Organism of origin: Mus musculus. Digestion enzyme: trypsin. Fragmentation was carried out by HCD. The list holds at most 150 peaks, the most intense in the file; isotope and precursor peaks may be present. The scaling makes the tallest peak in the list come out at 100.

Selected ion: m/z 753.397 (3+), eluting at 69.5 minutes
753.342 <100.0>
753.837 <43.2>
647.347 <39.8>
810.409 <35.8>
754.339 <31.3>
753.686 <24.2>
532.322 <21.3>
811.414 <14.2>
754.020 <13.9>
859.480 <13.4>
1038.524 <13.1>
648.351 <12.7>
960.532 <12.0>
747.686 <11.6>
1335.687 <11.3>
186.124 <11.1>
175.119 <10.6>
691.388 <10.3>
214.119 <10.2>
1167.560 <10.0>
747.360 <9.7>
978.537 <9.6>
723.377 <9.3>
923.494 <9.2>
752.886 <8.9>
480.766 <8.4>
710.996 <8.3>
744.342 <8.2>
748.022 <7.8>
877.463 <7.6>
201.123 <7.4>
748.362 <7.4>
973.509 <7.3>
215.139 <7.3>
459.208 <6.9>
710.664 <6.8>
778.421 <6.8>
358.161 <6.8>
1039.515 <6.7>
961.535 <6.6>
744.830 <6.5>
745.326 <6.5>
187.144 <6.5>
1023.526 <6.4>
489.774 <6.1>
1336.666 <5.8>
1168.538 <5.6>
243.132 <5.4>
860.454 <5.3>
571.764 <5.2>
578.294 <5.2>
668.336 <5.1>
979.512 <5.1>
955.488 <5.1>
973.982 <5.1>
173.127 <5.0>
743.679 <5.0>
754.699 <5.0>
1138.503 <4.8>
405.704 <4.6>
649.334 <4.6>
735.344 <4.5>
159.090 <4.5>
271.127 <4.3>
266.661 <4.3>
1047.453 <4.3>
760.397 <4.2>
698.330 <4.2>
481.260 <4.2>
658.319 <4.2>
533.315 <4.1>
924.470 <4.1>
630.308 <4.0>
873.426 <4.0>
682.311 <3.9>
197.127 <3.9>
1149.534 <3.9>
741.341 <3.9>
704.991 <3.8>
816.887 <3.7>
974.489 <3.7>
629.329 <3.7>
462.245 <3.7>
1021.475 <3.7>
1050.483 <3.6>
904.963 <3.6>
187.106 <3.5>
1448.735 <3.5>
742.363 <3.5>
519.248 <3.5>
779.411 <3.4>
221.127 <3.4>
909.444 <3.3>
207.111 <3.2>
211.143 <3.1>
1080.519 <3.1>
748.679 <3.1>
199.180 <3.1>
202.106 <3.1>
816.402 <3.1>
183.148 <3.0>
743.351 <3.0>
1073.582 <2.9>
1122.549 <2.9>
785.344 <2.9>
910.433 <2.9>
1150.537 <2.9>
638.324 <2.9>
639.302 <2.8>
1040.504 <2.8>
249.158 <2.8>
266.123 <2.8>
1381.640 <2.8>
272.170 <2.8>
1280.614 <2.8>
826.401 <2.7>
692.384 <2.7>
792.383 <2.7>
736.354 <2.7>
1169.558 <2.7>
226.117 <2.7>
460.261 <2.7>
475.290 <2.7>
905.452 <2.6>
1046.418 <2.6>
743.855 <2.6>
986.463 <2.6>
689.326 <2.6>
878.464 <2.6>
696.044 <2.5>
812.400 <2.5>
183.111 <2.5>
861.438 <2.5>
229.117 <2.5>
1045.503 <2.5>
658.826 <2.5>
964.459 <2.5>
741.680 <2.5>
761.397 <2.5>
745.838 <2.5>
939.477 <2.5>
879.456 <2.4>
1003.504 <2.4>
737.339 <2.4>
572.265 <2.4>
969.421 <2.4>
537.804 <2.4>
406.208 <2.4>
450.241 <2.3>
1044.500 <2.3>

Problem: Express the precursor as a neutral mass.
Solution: That works out to 2257.169 Da: (m/z − 1.00728) × 3.

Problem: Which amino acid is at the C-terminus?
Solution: That is lysine (K).

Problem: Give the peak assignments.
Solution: 173.127: int. LS-CO, 183.111: int. LS-H2O, 186.124: a2, 187.106: int. SV, 187.144: int. TL-CO, 197.127: int. TL-H2O, 201.123: int. LS, 214.119: b2, 215.139: int. TL, 229.117: int. DL, 243.132: int. LE, 266.123: int. HQ, 266.661: y5^2+, 358.161: int. LED, 405.704: y7^2+, 406.208: y7^2+ iso1, 450.241: b4, 459.208: int. TLED, 462.245: y8^2+, 475.290: y4, 480.766: b9-H2O^2+, 481.260: b9-NH3^2+, 489.774: b9^2+, 532.322: y5, 537.804: b10-NH3^2+, 578.294: b5, 629.329: y6-H2O, 630.308: y6-NH3, 647.347: y6, 648.351: y6 iso1, 649.334: y17^3+, 668.336: b12^2+, 691.388: b6, 760.397: b7-H2O, 761.397: b7-H2O iso1, 778.421: b7, 810.409: y7, 811.414: y7 iso1, 859.480: b8-H2O, 860.454: b8-NH3, 904.963: y16^2+, 923.494: y8, 960.532: b9-H2O, 961.535: b9-H2O iso1, 973.509: y17^2+, 978.537: b9, 1021.475: y9-NH3, 1038.524: y9, 1149.534: y10-H2O, 1150.537: y10-H2O iso1, 1167.560: y10, 1335.687: b12

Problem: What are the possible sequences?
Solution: NVVHQLSVTLEDLYN[+0.9840]GATRK - 98%